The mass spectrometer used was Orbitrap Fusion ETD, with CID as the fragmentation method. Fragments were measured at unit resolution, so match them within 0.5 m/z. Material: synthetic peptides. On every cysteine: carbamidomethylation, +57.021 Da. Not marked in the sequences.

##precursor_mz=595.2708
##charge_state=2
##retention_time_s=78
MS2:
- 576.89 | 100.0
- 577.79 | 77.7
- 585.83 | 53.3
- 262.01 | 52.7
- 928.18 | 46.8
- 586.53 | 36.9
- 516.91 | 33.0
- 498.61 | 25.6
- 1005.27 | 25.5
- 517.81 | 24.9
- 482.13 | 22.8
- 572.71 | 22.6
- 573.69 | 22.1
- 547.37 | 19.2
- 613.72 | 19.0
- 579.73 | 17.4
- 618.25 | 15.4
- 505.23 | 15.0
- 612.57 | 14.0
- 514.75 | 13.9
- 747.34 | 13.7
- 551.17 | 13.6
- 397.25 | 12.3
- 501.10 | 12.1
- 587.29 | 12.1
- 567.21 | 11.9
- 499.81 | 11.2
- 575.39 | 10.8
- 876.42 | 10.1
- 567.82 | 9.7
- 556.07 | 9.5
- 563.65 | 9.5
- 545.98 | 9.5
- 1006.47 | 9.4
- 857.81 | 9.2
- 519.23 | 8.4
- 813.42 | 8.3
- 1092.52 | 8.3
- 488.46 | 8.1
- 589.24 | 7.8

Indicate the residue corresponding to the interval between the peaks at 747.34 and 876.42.
The match is glutamate (E): gap 129.08, residue mass 129.04.

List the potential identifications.
PSEEELQDSR
Estimated probability: 99%

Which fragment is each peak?
262.01 is y2 +SR, 505.23 is y4 +QD, 618.25 is y5 +L, 747.34 is y6 +E, 876.42 is y7 +E, 1005.27 is y8 +E, 1092.52 is y9 +S, 813.42 is b7, 928.18 is b8 +D, 585.83 is prec-18^2, 1006.47 is y8+i

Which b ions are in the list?
b7 and b8.

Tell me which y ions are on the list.
y2, y4, y5, y6, y7, y8 and y9.

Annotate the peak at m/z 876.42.
The ion at m/z 876.42 is y7, corresponding to the last 7 residues (EELQDSR), charge 1+.